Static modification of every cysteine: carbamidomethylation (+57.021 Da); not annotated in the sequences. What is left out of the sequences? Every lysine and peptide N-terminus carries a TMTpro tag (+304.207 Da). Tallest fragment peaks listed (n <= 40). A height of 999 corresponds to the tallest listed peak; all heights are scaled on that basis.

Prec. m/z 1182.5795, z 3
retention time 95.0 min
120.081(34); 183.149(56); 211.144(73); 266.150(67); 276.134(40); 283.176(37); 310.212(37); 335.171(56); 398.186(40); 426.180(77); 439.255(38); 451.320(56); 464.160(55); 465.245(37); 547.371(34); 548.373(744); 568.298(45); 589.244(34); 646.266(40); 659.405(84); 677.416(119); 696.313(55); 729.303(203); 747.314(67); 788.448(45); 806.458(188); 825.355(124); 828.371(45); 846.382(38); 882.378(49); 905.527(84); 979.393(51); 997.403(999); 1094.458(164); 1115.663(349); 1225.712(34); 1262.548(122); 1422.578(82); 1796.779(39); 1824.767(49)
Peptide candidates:
* CCAEGDPPACYGTVLAEFQPLVEEPK: 99%
Formula: C143[13C]14H243N33[15N]4O49S3; Calculated monoisotopic mass: 3544.7174 Da; Explained intensity: 87%; Backbone bonds with an ion: 14 of 25; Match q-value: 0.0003; Protein match: Albumin (Alb, P02770); Location: 384-409; Taxon: Rattus norvegicus; Measured neutral mass: 3544.717 Da
Peak identities:
  451.32 y1
  548.37 y2
  677.42 y3
  806.46 y4
  905.53 y5
  1115.66 y7
  465.25 b1
  696.31 b3
  825.36 b4
  882.38 b5
  997.40 b6
  1094.46 b7
  1262.55 b9
  1422.58 b10
  659.41 y3-18
  788.45 y4-18
  1225.71 y8-18
  979.39 b6-18
  1824.77 b14-18
  183.15 int. PL-28
  211.14 int. PL
  266.15 int. PPA
  276.13 int. FQ
  310.21 int. PLV
  426.18 int. PPAC
  439.26 int. PLVE
  568.30 int. PLVEE
  589.24 int. PPACY
  646.27 int. PPACYG
  120.08 immonium F

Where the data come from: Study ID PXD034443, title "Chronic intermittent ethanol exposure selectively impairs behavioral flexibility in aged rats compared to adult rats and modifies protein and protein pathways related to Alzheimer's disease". Biological source: Rattus norvegicus. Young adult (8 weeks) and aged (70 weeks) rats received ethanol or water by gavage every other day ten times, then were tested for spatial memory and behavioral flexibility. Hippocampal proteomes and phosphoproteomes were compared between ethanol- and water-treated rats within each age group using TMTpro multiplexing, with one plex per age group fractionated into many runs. Sample details: material: hippocampus; time: aged (70 weeks old at start); tmt mix: ethanol gavage and water gavage rats; fraction: 18. The peptides result from digestion with trypsin. Acquisition was done on Q Exactive HF.